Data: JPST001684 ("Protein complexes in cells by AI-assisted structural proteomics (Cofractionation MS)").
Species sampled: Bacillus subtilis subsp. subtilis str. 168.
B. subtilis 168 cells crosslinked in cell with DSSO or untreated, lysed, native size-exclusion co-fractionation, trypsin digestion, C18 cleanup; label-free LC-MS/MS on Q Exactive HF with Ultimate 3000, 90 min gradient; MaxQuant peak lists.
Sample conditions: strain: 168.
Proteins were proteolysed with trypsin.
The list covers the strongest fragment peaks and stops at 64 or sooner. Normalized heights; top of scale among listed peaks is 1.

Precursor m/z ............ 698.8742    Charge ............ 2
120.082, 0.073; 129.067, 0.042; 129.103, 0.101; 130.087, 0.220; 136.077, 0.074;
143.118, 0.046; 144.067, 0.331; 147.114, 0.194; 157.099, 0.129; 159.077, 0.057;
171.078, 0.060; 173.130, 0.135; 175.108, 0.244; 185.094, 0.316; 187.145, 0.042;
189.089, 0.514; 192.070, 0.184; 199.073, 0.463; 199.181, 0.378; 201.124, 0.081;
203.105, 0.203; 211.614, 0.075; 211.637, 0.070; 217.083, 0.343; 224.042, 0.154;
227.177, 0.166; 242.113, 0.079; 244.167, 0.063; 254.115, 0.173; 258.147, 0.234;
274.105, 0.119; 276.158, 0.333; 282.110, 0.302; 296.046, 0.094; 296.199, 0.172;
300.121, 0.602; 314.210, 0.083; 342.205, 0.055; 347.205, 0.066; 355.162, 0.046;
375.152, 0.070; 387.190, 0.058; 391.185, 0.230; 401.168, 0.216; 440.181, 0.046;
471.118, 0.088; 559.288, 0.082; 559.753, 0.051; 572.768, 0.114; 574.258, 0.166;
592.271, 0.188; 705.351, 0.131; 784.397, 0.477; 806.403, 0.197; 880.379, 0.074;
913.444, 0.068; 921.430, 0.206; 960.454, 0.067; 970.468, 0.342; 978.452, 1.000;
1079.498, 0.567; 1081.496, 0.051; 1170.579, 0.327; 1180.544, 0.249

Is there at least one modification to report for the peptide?
Nope.

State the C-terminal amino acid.
R = arginine.

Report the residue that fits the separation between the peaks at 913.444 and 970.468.
Subtraction gives 57.024, which matches the residue mass of glycine (G) (57.021).

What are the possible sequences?
LISIGEPQPDATR 0.99

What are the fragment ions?
784.397 [y7]; 199.181 [a2]; 970.468 [y9]; 1170.579 [y11]; 296.199 [b3-H2O]; 227.177 [b2]; 314.210 [b3]; 559.288 [y5]; 913.444 [y8]; 347.205 [y3]